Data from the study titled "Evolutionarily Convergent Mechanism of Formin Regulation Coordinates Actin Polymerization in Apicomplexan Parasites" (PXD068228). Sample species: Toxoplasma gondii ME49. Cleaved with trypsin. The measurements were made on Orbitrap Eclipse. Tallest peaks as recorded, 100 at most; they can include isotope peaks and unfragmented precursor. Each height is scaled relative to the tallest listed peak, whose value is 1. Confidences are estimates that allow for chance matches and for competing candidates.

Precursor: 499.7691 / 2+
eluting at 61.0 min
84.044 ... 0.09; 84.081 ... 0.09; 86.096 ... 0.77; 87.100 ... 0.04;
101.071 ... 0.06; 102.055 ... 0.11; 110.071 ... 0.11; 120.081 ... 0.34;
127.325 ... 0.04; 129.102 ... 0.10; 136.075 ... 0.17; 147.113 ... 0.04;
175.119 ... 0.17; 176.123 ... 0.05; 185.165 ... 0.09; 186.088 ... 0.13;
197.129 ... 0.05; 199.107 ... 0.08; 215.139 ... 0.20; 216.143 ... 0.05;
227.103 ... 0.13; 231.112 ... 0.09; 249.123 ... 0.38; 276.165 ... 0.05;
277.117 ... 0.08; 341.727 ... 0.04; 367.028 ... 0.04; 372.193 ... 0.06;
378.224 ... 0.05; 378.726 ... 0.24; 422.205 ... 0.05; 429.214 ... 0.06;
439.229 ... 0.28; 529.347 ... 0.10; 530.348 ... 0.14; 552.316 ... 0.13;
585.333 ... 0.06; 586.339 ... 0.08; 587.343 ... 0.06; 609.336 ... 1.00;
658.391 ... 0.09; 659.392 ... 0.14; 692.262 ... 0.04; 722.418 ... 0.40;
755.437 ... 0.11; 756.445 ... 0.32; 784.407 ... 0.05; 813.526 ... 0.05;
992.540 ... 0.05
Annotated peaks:
175.119 y1 +R
276.165 y2 +T
439.229 y3 +Y
552.316 y4 +L
609.336 y5 +G
722.418 y6 +I
277.117 b2 +EF
422.205 y3-NH3
372.193 b3-H2O
429.214 b4-H2O
102.055 a1
249.123 a2
84.044 Imm-E-H2O
86.096 Imm-L/I
120.081 Imm-F
136.075 Imm-Y
87.100 Imm-L/I isotope
176.123 y1 isotope
First choice: EFIGLYTR
Certainty: 99%
Other contenders: n/a
Formula: C47H71N11O13
Mass error: +0.4 ppm
Matched intensity: 59%
Order not shown by the fragments: E1-F2